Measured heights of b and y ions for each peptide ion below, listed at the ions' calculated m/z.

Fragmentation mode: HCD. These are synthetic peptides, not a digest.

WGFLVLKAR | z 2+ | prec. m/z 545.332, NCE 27
[175.119] 17 y1
[244.108] 57 b2
[246.156] 17 y2
[293.705] 3 y5(2+)
[350.247] 12 y6(2+)
[374.251] 24 y3
[391.176] 63 b3
[423.782] 70 y7(2+)
[452.292] 55 y8(2+)
[487.335] 76 y4
[504.261] 20 b4
[586.404] 100 y5
[603.329] 14 b5
[699.488] 83 y6
[716.413] 6 b6
[846.556] 38 y7
[903.577] 63 y8

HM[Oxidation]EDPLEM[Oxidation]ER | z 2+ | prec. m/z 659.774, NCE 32
[175.119] 18 y1
[285.102] 48 b2
[304.162] 5 y2
[395.692] 5 y6(2+)
[414.144] 6 b3
[451.197] 8 y3
[529.171] 48 b4
[580.240] 6 y4
[591.244] 6 y9(2+)
[626.224] 1 b5
[693.324] 2 y5
[739.308] 4 b6
[790.376] 100 y6
[868.351] 5 b7
[905.403] 15 y7
[1034.446] 36 y8
[1181.481] 13 y9

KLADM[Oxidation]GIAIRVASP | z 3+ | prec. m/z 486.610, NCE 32
[116.071] 100 y1
[203.103] 31 y2
[242.186] 18 b2
[288.147] 18 b5(2+)
[313.223] 4 b3
[316.657] 4 b6(2+)
[373.208] 2 y4
[428.250] 19 b4
[529.309] 8 y5
[543.310] 10 b10(2+)
[575.286] 6 b5
[592.845] 6 b11(2+)
[628.363] 22 b12(2+)
[632.307] 41 b6
[642.393] 19 y6
[671.879] 23 b13(2+)
[713.430] 78 y7
[745.391] 7 b7
[816.428] 3 b8
[826.515] 3 y8
[883.536] 3 y9